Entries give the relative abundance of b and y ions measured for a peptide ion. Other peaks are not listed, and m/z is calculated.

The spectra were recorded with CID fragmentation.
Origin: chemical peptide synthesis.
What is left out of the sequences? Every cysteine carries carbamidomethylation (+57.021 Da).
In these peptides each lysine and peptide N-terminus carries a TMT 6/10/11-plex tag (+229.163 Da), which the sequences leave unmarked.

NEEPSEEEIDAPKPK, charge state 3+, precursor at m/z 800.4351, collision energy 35
peak 344.21 / 2 = b1+,
peak 376.28 / 2 = y1+,
peak 415.80 / 1 = y3++,
peak 464.32 / 17 = y4++,
peak 473.33 / 22 = y2+,
peak 499.84 / 100 = y5++,
peak 557.36 / 3 = y6++,
peak 602.30 / 14 = b3+,
peak 613.90 / 5 = y7++,
peak 678.42 / 3 = y8++,
peak 742.94 / 2 = y9++,
peak 786.38 / 1 = b5+,
peak 899.50 / 15 = y12++,
peak 915.43 / 5 = b6+,
peak 927.64 / 11 = y4+,
peak 964.02 / 15 = y13++,
peak 998.68 / 5 = y5+,
peak 1044.47 / 4 = b7+,
peak 1113.70 / 5 = y6+,
peak 1173.51 / 7 = b8+,
peak 1286.59 / 2 = b9+,
peak 1401.62 / 29 = b10+,
peak 1472.66 / 4 = b11+

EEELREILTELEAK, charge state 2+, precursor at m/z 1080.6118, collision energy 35
peak 359.21 / 7 = b1+,
peak 376.28 / 25 = y1+,
peak 447.31 / 65 = y2+,
peak 488.26 / 9 = b2+,
peak 564.81 / 3 = b7++,
peak 576.36 / 21 = y3+,
peak 617.30 / 18 = b3+,
peak 621.35 / 1 = b8++,
peak 671.87 / 4 = b9++,
peak 689.44 / 49 = y4+,
peak 715.92 / 2 = y10++,
peak 730.38 / 10 = b4+,
peak 736.40 / 15 = b10++,
peak 772.47 / 73 = y11++,
peak 792.94 / 2 = b11++,
peak 818.48 / 24 = y5+,
peak 836.99 / 47 = y12++,
peak 857.46 / 26 = b12++,
peak 886.48 / 12 = b5+,
peak 892.98 / 21 = b13++,
peak 901.51 / 100 = y13++,
peak 919.53 / 37 = y6+,
peak 1015.53 / 20 = b6+,
peak 1032.61 / 29 = y7+,
peak 1128.61 / 19 = b7+,
peak 1145.70 / 17 = y8+,
peak 1241.69 / 22 = b8+,
peak 1274.74 / 22 = y9+,
peak 1342.74 / 11 = b9+,
peak 1430.84 / 5 = y10+,
peak 1471.78 / 43 = b10+,
peak 1543.93 / 15 = y11+,
peak 1584.87 / 18 = b11+,
peak 1672.97 / 6 = y12+,
peak 1713.91 / 59 = b12+,
peak 1784.95 / 16 = b13+,
peak 1802.01 / 6 = y13+

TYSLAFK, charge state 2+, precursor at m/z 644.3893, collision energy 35
peak 331.22 / 41 = b1+,
peak 376.28 / 58 = y1+,
peak 494.28 / 38 = b2+,
peak 523.34 / 85 = y2+,
peak 581.31 / 58 = b3+,
peak 594.38 / 100 = y3+,
peak 694.40 / 59 = b4+,
peak 707.47 / 48 = y4+,
peak 765.43 / 74 = b5+,
peak 794.50 / 74 = y5+,
peak 912.50 / 32 = b6+,
peak 957.56 / 71 = y6+

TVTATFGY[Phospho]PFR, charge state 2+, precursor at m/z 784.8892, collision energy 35
peak 322.19 / 4 = y2+,
peak 331.22 / 70 = b1+,
peak 360.15 / 3 = y5++,
peak 419.24 / 41 = y3+,
peak 430.29 / 52 = b2+,
peak 433.68 / 9 = y6++,
peak 484.21 / 4 = y7++,
peak 519.73 / 7 = y8++,
peak 531.33 / 47 = b3+,
peak 570.25 / 8 = y9++,
peak 602.37 / 59 = b4+,
peak 619.78 / 11 = y10++,
peak 662.27 / 19 = y4+,
peak 703.42 / 60 = b5+,
peak 719.29 / 92 = y5+,
peak 850.49 / 40 = b6+,
peak 866.36 / 60 = y6+,
peak 907.51 / 41 = b7+,
peak 967.41 / 73 = y7+,
peak 1038.44 / 44 = y8+,
peak 1139.49 / 100 = y9+,
peak 1150.54 / 61 = b8+,
peak 1238.56 / 64 = y10+,
peak 1247.59 / 3 = b9+,
peak 1394.66 / 45 = b10+

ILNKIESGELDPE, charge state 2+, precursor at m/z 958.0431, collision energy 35
peak 585.39 / 2 = b6++,
peak 721.93 / 6 = b9++,
peak 778.48 / 6 = b10++,
peak 835.99 / 100 = b11++,
peak 1169.77 / 1 = b6+,
peak 1670.97 / 1 = b11+